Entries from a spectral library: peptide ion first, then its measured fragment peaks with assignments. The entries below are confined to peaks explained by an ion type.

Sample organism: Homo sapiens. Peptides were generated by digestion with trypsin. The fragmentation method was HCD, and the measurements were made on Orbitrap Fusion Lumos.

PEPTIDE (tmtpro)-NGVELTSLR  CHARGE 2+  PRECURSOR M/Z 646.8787
[158.093, 14] [y1-NH3]
[175.119, 87] [y1]
[271.177, 17] [y2-NH3]
[288.203, 10] [y2]
[305.215, 13] [whole tag]
[358.209, 16] [y3-NH3]
[375.235, 11] [y3]
[419.258, 23] [b1]
[459.256, 12] [b2-NH3]
[476.281, 26] [b2]
[547.353, 9] [a3]
[575.348, 33] [b3]
[589.367, 68] [y5]
[637.873, 35] [precursor-H2O++]
[638.367, 43] [precursor-NH3++]
[704.390, 100] [b4]
[718.408, 15] [y6]
[817.474, 46] [b5]
[874.498, 47] [y8]
[900.510, 9] [b6-H2O]
[918.521, 27] [b6]
[987.542, 30] [b7-H2O]
[1005.552, 27] [b7]
[1100.623, 11] [b8-H2O]
ID confidence: 0.99

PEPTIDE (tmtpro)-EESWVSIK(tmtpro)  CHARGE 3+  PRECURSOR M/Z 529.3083
[159.092, 59] [Imm-W]
[159.113, 2] [internal VS-CO]
[169.097, 2] [internal VS-H2O]
[173.129, 20] [internal SI-CO]
[187.108, 3] [internal VS]
[201.123, 2] [internal SI]
[246.124, 2] [internal SW-CO]
[256.108, 2] [internal SW-H2O]
[274.119, 3] [internal SW]
[282.706, 4] [y2++]
[305.215, 4] [whole tag]
[406.263, 1] [a1]
[434.258, 11] [b1]
[451.321, 100] [y1]
[535.305, 3] [a2]
[563.300, 25] [b2]
[564.405, 26] [y2]
[622.337, 7] [a3]
[632.322, 23] [b3-H2O]
[633.426, 4] [y3-H2O]
[650.332, 82] [b3]
[651.437, 79] [y3]
[732.494, 1] [y4-H2O]
[750.505, 9] [y4]
[808.416, 28] [a4]
[818.401, 17] [b4-H2O]
[836.411, 61] [b4]
[907.484, 2] [a5]
[935.480, 8] [b5]
[1004.500, 17] [b6-H2O]
[1022.511, 4] [b6]
ID confidence: 0.99

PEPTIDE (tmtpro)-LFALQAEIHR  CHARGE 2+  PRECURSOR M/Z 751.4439
[110.071, 22] [Imm-H]
[158.092, 10] [y1-NH3]
[175.118, 100] [y1]
[295.151, 23] [y2-NH3]
[305.213, 35] [whole tag]
[312.177, 16] [y2]
[390.303, 35] [a1]
[408.236, 12] [y3-NH3]
[418.298, 86] [b1]
[425.261, 51] [y3]
[554.304, 12] [y4]
[565.367, 37] [b2]
[625.339, 17] [y5]
[636.403, 39] [b3]
[749.488, 27] [b4]
[753.401, 11] [y6]
[877.546, 16] [b5]
[937.523, 24] [y8]
[1077.626, 31] [b7]
[1084.588, 43] [y9]
[1190.707, 10] [b8]
ID confidence: 0.99

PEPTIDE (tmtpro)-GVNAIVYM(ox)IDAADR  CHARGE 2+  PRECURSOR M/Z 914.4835
[175.119, 16] [y1]
[305.214, 2] [whole tag]
[362.236, 6] [b1]
[432.220, 27] [y4]
[433.309, 3] [a2]
[461.304, 7] [b2]
[547.247, 3] [y5]
[575.347, 5] [b3]
[618.390, 2] [a4]
[646.384, 10] [b4]
[660.331, 2] [y6]
[731.474, 4] [a5]
[759.468, 13] [b5]
[830.542, 2] [a6]
[858.536, 14] [b6]
[882.484, 100] [precursor-CH4SO++]
[905.478, 2] [precursor-H2O++]
[906.427, 4] [y8-CH4SO]
[993.603, 4] [a7]
[1005.498, 6] [y9-CH4SO]
[1021.598, 5] [b7]
[1118.583, 3] [y10-CH4SO]
[1189.619, 2] [y11-CH4SO]
[1303.663, 4] [y12-CH4SO]
[1332.745, 6] [b10-CH4SO]
[1367.661, 2] [y12]
[1396.742, 2] [b10]
[1589.842, 4] [b13-CH4SO]
ID confidence: 0.99